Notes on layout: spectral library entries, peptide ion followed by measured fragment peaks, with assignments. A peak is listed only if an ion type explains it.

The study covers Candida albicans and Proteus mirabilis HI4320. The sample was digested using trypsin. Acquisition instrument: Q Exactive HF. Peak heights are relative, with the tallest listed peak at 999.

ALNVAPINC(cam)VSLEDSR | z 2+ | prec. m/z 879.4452
157.133|342 a2
169.097|113 int. AP
175.118|166 y1
183.149|202 int. PI-CO
185.128|366 b2
186.123|315 int. NV-CO
211.144|112 int. PI
214.118|183 int. NV
228.134|304 int. LN
245.076|72 int. ED
262.150|864 y2
282.181|89 int. API
285.155|167 int. NVA
299.171|827 b3
325.188|186 int. PIN
377.176|91 y3
398.240|176 b4
469.277|66 b5
485.216|85 int. PINC(cam)
706.335|163 y6
805.398|74 y7
965.424|81 y8
1079.471|206 y9
1289.614|999 y11
1360.652|209 y12
Probability correct: 99%

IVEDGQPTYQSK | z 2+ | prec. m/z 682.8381
129.102|246 y1-H2O
136.074|94 imm Y
147.113|134 y1
185.165|999 a2
213.160|267 b2
234.144|115 y2
301.114|159 int. DGQ
344.196|107 y3-H2O
490.226|231 int. QPTY
525.267|228 y4
723.367|727 y6
1152.513|102 y10
Probability correct: 99%

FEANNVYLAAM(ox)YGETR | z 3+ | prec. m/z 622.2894
120.081|583 imm F
136.076|999 imm Y
157.133|318 int. LA-CO
175.119|209 y1
185.128|190 int. LA
186.089|90 int. AN
229.094|88 int. NN
249.123|181 a2
259.139|104 y2-NH3
276.166|365 y2
277.117|148 b2
300.130|81 int. ANN
447.257|77 int. VYLA
462.231|303 y4
576.242|107 b5
625.294|411 y5
658.284|69 b6-NH3
675.303|87 b6
708.334|186 y6-CH4SO
779.371|292 y7-CH4SO
843.363|107 y7
850.407|335 y8-CH4SO
914.400|157 y8
963.486|170 y9-CH4SO
1126.552|82 y10-CH4SO
Probability correct: 99%